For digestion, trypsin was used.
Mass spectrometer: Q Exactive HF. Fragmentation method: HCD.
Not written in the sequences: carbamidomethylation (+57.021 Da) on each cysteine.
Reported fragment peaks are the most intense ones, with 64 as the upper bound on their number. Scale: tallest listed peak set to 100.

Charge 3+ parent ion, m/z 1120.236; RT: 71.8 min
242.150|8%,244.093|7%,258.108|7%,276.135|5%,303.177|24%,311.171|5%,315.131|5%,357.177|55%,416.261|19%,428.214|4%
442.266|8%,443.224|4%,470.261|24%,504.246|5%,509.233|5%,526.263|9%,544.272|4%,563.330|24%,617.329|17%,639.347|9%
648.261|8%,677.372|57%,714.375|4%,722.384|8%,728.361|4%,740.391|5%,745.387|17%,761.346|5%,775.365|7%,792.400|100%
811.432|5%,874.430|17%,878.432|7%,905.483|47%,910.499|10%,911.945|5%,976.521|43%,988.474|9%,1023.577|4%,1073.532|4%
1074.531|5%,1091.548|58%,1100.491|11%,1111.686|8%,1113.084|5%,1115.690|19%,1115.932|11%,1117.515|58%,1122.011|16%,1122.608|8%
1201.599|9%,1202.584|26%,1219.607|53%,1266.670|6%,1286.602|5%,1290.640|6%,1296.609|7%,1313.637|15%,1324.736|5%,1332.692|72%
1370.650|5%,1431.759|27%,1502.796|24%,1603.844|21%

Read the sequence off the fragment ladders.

Precursor: m/z 1120.236; charge: 3+; neutral mass: 3357.686 Da.

The y ladder begins at 19.018 (water plus a proton) and is read from the C-terminus:
y2 303.177: +284.159 = possibly Q + R (order not shown)
y3 416.261: +113.084 = L/I
y4 563.330: +147.069 = F
y5 677.372: +114.042 = N
y6 792.400: +115.028 = a gap consistent with D
y7 905.483: +113.083 = L/I
y8 976.521: +71.038 = A
y9 1091.548: +115.027 = D
y10 1219.607: +128.059 = Q
y11 1332.692: +113.085 = L/I
y12 1431.759: +99.067 = V
y13 1502.796: +71.037 = A
y14 1603.844: +101.048 = T
The gap from the last y ion to the whole peptide (MH+) is 1754.85, which corresponds to an unread stretch

b ladder as read from the N-terminus, with a proton (1.007) as the base:
b? 357.177: +356.170 = an unread stretch
b? 470.261: +113.084 = L/I
b? 617.329: +147.068 = F
b? 745.387: +128.058 = Q
b? 874.430: +129.043 = E
b? 988.474: +114.044 = N
b? 1117.515: +129.041 = E
b? 1313.637: +196.122 = possibly P + V (order not shown)
b? 1370.650: +57.013 = G

Given the precursor mass, the b ion at 1370.650 and the y ion at 1603.844 break bonds that are 385.21 apart: an unread stretch

That gives (356.170 Da)LFQENE(196.122 Da)G(385.21 Da)TAVLQDAL(115.028 Da)NFL(284.159 Da); these steps do not settle the rest. Mass does not tell L from I, so L stands for either.

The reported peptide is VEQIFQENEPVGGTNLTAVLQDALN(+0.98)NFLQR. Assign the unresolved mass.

356.170 Da is VEQ, whose residues add up to 356.170.
196.122 Da is PV, whose residues add up to 196.121.
385.21 Da is GTNL, whose residues add up to 385.196.
115.028 Da is N(+0.98), whose residues add up to 115.027.
284.159 Da is QR, whose residues add up to 284.160.
The peptide's calculated mass is 3357.684 Da.

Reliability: 95%
Assignments:
  242.150 int QI
  244.093 int EN
  258.108 int EQ
  276.135 int FQ
  303.177 y(2)
  311.171 int PVGG
  315.131 int QDA
  357.177 b(3)
  416.261 y(3)
  428.214 int LQDA
  442.266 a(4)
  470.261 b(4)
  526.263 int PVGGTN
  563.330 y(4)
  617.329 b(5)
  677.372 y(5)
  728.361 b(6)-17
  745.387 b(6)
  792.400 y(6)
  874.430 b(7)
  905.483 y(7)
  976.521 y(8)
  988.474 b(8)
  1073.532 y(9)-18
  1074.531 y(9)-17
  1091.548 y(9)
  1100.491 b(9)-17
  1113.084 y(21)-17^2
  1117.515 b(9)
  1201.599 y(10)-18
  1202.584 y(10)-17
  1219.607 y(10)
  1296.609 b(11)-17
  1313.637 b(11)
  1332.692 y(11)
  1370.650 b(12)
  1431.759 y(12)
  1502.796 y(13)
  1603.844 y(14)